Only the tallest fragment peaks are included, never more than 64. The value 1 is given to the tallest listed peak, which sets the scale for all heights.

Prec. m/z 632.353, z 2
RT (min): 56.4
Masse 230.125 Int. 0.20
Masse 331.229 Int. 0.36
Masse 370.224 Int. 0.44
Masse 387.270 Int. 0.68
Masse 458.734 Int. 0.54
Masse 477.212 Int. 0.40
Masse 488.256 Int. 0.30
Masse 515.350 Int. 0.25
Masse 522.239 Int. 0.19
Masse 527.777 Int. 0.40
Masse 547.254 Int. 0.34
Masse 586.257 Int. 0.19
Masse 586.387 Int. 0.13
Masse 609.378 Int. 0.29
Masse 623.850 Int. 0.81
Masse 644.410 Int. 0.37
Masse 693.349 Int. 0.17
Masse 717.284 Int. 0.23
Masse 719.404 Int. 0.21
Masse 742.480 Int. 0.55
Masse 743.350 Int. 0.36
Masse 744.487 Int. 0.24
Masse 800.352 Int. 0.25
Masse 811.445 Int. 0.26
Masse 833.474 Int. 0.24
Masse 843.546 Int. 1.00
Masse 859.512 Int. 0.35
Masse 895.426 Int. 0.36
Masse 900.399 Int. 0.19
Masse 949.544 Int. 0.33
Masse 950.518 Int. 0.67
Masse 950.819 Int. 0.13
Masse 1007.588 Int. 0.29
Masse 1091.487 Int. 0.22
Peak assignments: 230.125 (a2), 331.229 (y3), 515.350 (y5), 522.239 (b4), 586.387 (y6), 623.850 (parent-NH3++), 742.480 (y8), 843.546 (y9)
Call: WAYTVGAAIAIK
Reliability: 55%
Measured neutral mass: 1262.691 Da

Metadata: Protease for the digest: trypsin.